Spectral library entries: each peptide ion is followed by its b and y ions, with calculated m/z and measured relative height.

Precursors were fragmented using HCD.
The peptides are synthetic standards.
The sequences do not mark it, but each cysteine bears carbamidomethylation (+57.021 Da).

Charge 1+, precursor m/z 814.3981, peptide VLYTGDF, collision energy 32
166.09	2700 (y1)
213.16	10000 (b2)
281.11	3601 (y2)
338.13	1400 (y3)
376.22	2500 (b3)
439.18	3201 (y4)
477.27	800 (b4)
602.25	1801 (y5)
649.32	300 (b6)
715.33	400 (y6)

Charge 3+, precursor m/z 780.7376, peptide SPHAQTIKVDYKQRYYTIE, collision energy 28
148.06	6820 (y1)
185.09	2728 (b2)
261.14	5000 (y2)
322.15	5455 (b3)
362.19	455 (y3)
393.19	3183 (b4)
481.77	909 (b9++)
521.25	1364 (b5)
539.29	1364 (b10++)
550.79	909 (y8++)
622.29	1364 (b6)
632.32	6820 (y9++)
689.84	909 (y10++)
735.38	2272 (b7)
739.37	2272 (y11++)
748.90	909 (b13++)
803.42	1364 (y12++)
826.95	909 (b14++)
844.42	2272 (y6)
859.96	1364 (y13++)
863.47	909 (b8)
908.48	909 (b15++)
910.48	2728 (y14++)
972.48	5000 (y7)
974.51	3638 (y15++)
990.01	1364 (b16++)
1010.03	10000 (y16++)
1040.53	3638 (b17++)
1077.57	2728 (b10)
1078.56	7275 (y17++)
1097.08	1364 (b18++)
1100.57	3183 (y8)
1263.64	3183 (y9)
1378.66	2728 (y10)
1477.73	1364 (y11)

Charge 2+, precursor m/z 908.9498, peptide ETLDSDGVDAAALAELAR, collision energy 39
175.12	5298 (y1)
231.10	2000 (b2)
246.16	1100 (y2)
359.24	3601 (y3)
488.28	1400 (y4)
559.32	3201 (y5)
672.40	2300 (y6)
743.44	4299 (y7)
814.48	3899 (y8)
885.52	9502 (y9)
1000.54	10000 (y10)
1099.61	1600 (y11)
1156.63	6602 (y12)
1271.66	2200 (y13)
1358.69	3401 (y14)
1473.72	2300 (y15)
1586.80	300 (y16)

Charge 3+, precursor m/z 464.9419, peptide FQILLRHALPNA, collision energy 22
204.10	400 (y2)
276.13	1500 (b2)
301.15	2200 (y3)
389.22	300 (b3)
414.23	100 (y4)
446.26	300 (y8++)
454.78	400 (b7++)
490.30	3501 (b8++)
502.30	100 (b4)
502.80	100 (y9++)
546.84	10000 (b9++)
559.35	1300 (y10++)
595.36	700 (b10++)
615.39	200 (b5)
623.37	300 (y11++)
652.39	6099 (b11++)
771.49	100 (b6)
979.58	200 (b8)
1092.67	300 (b9)

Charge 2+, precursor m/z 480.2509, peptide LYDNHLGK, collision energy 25
147.11	278 (y1)
204.13	1389 (y2)
277.15	2222 (b2)
317.22	833 (y3)
342.18	278 (y6++)
392.18	555 (b3)
423.71	3611 (y7++)
454.28	555 (y4)
568.32	1389 (y5)
643.28	833 (b5)
683.35	10000 (y6)
756.37	833 (b6)
846.41	4722 (y7)

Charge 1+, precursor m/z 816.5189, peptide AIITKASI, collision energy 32
185.13	8701 (b2)
298.21	7402 (b3)
399.26	7598 (b4)
418.27	7300 (y4)
519.31	5498 (y5)
527.36	1400 (b5)
598.39	10000 (b6)
632.40	1200 (y6)
685.42	1801 (b7)

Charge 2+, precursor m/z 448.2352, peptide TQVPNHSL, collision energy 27
110.07	300 (imm(H))
219.13	200 (y2)
230.11	10000 (b2)
284.15	400 (y5++)
329.18	1300 (b3)
356.19	1300 (y3)
470.24	500 (y4)
567.29	6201 (y5)
666.36	4299 (y6)

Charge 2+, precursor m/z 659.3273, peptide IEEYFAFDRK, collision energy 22
147.11	800 (y1)
243.13	8301 (b2)
303.21	6401 (y2)
372.18	5498 (b3)
392.21	200 (y6++)
418.24	1400 (y3)
473.74	1200 (y7++)
535.24	2400 (b4)
538.26	10000 (y8++)
565.31	3201 (y4)
586.27	400 (b9++)
602.79	6099 (y9++)
636.35	6602 (y5)
682.31	1600 (b5)
753.35	1200 (b6)
783.41	6499 (y6)
900.41	400 (b7)
946.48	4399 (y7)
1015.44	2200 (b8)
1075.52	6099 (y8)
1171.54	800 (b9)
1204.56	1000 (y9)

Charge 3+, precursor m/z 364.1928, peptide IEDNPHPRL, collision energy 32
243.13	300 (b2)
261.66	1801 (y4++)
288.20	500 (y2)
310.19	3101 (y5++)
367.21	200 (y6++)
385.26	10000 (y3)
424.72	300 (y7++)
480.24	1000 (b8++)
489.24	500 (y8++)
522.31	2800 (y4)
619.37	6401 (y5)
733.41	1000 (y6)
848.44	300 (y7)

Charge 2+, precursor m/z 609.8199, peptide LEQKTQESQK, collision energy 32
147.11	3401 (y1)
243.13	4299 (b2)
275.17	900 (y2)
362.20	3101 (y3)
371.19	1500 (b3)
424.73	1000 (y7++)
488.76	2600 (y8++)
491.25	2300 (y4)
499.29	500 (b4)
553.28	2600 (y9++)
600.34	1700 (b5)
619.30	1899 (y5)
720.35	10000 (y6)
728.39	400 (b6)
848.45	6602 (y7)
857.44	600 (b7)
944.47	500 (b8)
976.51	4199 (y8)
1072.53	500 (b9)
1105.55	900 (y9)

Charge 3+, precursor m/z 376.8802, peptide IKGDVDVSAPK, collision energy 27
147.11	900 (y1)
201.62	300 (y4++)
207.62	700 (b4++)
242.19	800 (b2)
244.17	10000 (y2)
251.16	300 (y5++)
314.67	1000 (b6++)
315.20	2100 (y3)
402.23	8999 (y4)
414.23	1801 (b4)
501.30	2200 (y5)
508.27	400 (y10++)
513.30	1000 (b5)
616.33	1100 (y6)
628.33	7002 (b6)
727.40	400 (b7)
887.45	100 (y9)

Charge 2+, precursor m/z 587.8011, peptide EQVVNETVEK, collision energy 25
147.11	700 (y1)
258.11	3101 (b2)
276.16	900 (y2)
357.18	1200 (b3)
375.22	500 (y3)
409.72	400 (y7++)
456.25	200 (b4)
459.25	900 (y8++)
476.27	1300 (y4)
523.28	200 (y9++)
570.29	600 (b5)
605.31	1801 (y5)
719.36	10000 (y6)
818.43	7998 (y7)
917.49	5601 (y8)

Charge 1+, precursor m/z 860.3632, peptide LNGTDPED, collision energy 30
228.13	1400 (b2)
263.09	400 (y2)
285.16	600 (b3)
360.14	10000 (y3)
475.17	1600 (y4)
501.23	1899 (b5)
727.33	400 (b7)